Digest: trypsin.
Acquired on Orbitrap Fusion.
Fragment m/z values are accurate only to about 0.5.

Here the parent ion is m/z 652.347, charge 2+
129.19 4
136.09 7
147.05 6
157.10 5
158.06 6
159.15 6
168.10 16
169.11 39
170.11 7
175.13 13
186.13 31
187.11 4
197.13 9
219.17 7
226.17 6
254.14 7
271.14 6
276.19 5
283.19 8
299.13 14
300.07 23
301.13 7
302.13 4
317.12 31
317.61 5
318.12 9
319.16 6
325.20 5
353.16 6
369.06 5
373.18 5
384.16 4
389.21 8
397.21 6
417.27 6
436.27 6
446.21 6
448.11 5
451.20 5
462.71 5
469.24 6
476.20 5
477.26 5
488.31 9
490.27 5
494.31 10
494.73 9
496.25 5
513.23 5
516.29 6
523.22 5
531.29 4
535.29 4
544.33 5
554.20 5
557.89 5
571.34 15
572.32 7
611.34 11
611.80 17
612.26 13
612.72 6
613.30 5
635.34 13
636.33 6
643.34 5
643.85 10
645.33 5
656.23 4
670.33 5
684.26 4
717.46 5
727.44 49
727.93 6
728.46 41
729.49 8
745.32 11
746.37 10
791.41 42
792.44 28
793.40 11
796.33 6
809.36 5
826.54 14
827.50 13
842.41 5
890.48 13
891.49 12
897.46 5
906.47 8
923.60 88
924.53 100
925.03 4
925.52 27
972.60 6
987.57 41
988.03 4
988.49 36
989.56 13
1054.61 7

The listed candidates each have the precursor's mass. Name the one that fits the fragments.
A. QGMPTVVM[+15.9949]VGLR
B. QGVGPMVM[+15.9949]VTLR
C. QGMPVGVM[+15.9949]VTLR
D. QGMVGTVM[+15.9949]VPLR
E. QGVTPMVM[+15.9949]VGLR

C. Ion matches (b and y): 7 for A, 5 for B, 12 for C, 5 for D and 2 for E.

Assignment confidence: very high
Assignments:
157.10 → y1-H2O
168.10 → b2-H2O
169.11 → b2-NH3
175.13 → y1
186.13 → b2
271.14 → y2-NH3
299.13 → b3-H2O
300.07 → b3-NH3
317.12 → b3
389.21 → y3
397.21 → b4-NH3
488.31 → y4
494.31 → y9 2+
496.25 → b5-NH3
513.23 → b5
635.34 → y5
636.33 → y5 isotope
717.46 → y6-NH3
791.41 → y7
792.44 → y7 isotope
890.48 → y8
897.46 → b9-H2O
987.57 → y9